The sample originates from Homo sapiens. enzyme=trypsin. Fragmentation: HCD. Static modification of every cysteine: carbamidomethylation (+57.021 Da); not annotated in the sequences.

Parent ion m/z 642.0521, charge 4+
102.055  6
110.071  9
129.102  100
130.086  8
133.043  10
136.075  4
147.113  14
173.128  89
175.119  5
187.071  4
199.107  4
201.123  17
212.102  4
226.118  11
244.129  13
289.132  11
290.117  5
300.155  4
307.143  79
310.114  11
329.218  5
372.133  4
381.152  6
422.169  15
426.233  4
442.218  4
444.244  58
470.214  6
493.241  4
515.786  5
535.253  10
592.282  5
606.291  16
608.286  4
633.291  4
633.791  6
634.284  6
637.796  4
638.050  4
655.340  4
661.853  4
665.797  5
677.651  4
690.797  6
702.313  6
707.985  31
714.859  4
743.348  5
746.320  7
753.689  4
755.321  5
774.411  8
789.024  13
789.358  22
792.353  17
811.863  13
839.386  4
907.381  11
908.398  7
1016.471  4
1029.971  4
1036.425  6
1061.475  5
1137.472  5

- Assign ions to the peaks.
  147.11 [y1+], 307.14 [y2+], 422.17 [y3+], 535.25 [y4+], 606.29 [y5+], 792.35 [y7+], 907.38 [y8+], 1036.43 [y9+], 1137.47 [y10+], 633.29 [y11++], 690.80 [y12++], 755.32 [y13++], 811.86 [y14++], 1061.48 [y18++], 707.99 [y18+++], 746.32 [y19+++], 789.02 [y20+++], 201.12 [b2+], 329.22 [b3+], 444.24 [b4+], 655.34 [b6+], 714.86 [b12++], 677.65 [b18+++], 753.69 [b20+++], 129.10 [y1-H2O+], 130.09 [y1-NH3+], 289.13 [y2-H2O+], 290.12 [y2-NH3+], 426.23 [b4-H2O+], 173.13 [a2+], 637.80 [p-NH3++++], 187.07 [int(GE)], 212.10 [int(PN)], 244.13 [int(KD)], 300.16 [int(ALD)], 372.13 [int(PNC)], 102.06 [imm. E], 133.04 [imm. C(cam)], 633.79 [y11++ iso1], 638.05 [p-NH3++++ iso1], 789.36 [y20+++ iso1]

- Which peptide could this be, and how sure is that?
  1. SLKDPNCKLEDKTEDGEALDCK (99%)

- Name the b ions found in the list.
  b2, b3, b4, b6, b12, b18 and b20.

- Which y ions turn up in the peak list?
  y1, y2, y3, y4, y5, y7, y8, y9, y10, y11, y12, y13, y14, y18, y19 and y20.

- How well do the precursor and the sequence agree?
  Theoretical m/z 642.0506; mass error +2.3 ppm.

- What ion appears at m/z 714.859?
  m/z 714.859 is assigned as b12++, that is, the first 12 residues (SLKDPNCKLEDK), charge 2+.